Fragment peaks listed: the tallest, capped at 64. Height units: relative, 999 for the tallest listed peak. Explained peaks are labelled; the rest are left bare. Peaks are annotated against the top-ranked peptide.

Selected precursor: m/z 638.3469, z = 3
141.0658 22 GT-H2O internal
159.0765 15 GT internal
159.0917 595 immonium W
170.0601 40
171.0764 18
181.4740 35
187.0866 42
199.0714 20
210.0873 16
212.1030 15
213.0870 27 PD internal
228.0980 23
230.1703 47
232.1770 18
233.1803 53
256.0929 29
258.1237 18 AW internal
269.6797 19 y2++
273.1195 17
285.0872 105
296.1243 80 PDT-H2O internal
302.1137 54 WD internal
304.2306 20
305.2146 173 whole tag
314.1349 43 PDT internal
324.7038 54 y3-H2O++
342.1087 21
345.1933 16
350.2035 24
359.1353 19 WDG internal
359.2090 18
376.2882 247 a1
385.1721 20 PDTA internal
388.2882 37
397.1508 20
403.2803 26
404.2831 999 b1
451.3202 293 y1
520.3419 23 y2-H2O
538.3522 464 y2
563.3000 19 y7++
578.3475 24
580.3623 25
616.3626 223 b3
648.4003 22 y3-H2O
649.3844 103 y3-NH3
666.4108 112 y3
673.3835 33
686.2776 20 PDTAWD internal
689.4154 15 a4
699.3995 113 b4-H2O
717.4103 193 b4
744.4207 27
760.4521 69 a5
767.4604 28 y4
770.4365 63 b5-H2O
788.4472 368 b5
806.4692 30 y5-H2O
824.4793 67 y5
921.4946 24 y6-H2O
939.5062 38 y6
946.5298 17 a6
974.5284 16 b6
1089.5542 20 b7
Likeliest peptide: [TMTpro]-VPDTAWDGTQSK[TMTpro]
Est. probability: 0.99
PTMs: a TMTpro tag on the N-terminus and a TMTpro tag on K12; Formula: C72[13C]14H135N17[15N]4O27; Theoretical neutral mass: 1912.0187 Da; Mass error: +0.1 ppm; Matched intensity: 86%; Cleavages seen: 10 of 11; Source protein: Spectrin beta chain (Sptbn2, Q68FG2); Position in protein: 2118-2129; Taxon: Mus musculus; Residues whose order the peaks leave open: P2-D3

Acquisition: Organisms in this study: Homo sapiens and Mus musculus. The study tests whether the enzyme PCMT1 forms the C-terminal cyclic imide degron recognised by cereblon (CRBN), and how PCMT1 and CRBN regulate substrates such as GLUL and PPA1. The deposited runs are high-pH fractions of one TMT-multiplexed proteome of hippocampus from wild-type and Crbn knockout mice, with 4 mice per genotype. Experimental condition: run type: fraction series; material: hippocampus; tmt channels: wild type and Crbn knockout mice (4 each); fraction: 4. Digested with trypsin. Instrument used: Orbitrap Eclipse. Fragmentation used: HCD.